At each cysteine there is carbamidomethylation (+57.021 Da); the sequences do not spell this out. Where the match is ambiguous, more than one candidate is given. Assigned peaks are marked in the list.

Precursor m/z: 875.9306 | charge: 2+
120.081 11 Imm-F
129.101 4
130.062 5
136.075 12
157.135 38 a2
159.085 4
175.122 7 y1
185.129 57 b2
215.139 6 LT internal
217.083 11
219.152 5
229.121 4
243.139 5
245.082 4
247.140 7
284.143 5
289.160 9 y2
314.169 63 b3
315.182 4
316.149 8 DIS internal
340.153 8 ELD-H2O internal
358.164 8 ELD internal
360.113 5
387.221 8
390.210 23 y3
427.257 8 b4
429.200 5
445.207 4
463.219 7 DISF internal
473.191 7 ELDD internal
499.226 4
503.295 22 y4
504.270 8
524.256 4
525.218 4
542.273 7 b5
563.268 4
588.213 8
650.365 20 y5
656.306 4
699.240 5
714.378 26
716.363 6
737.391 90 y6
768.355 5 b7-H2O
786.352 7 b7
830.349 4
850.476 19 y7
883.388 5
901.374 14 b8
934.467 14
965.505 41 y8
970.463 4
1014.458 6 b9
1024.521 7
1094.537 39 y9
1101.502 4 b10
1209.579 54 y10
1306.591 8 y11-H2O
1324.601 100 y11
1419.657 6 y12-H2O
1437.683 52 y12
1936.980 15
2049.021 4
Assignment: ALELDDEDISFLTNR - high, 99%
Modified residues: none | Calculated monoisotopic mass: 1749.8421 Da | Precursor error: +2.6 ppm | Explained intensity: 77% | Backbone bonds with an ion: 13 of 14 | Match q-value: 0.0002 | Source protein: Hsp70-Hsp90 organizing protein 3-like (E5676_scaffold443G001410, A0A5D3D7C5) | Residues: 275-289 | Species: Cucumis melo | Neutral mass: 1749.847 Da | Order taken from the database: A1-L2

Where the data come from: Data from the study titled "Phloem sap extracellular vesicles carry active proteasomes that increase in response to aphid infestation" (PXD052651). The sample is from Cucumis melo var. momordica. The study characterises the proteome of extracellular vesicles isolated from melon phloem sap and asks how it changes in response to aphid infestation. Vesicle samples from aphid-infested and non-infested plants were analysed; each run holds two pooled samples, with two runs per condition. Experimental condition: material: phloem sap extracellular vesicles. Proteolytic enzyme: trypsin. MS instrument: TripleTOF 5600.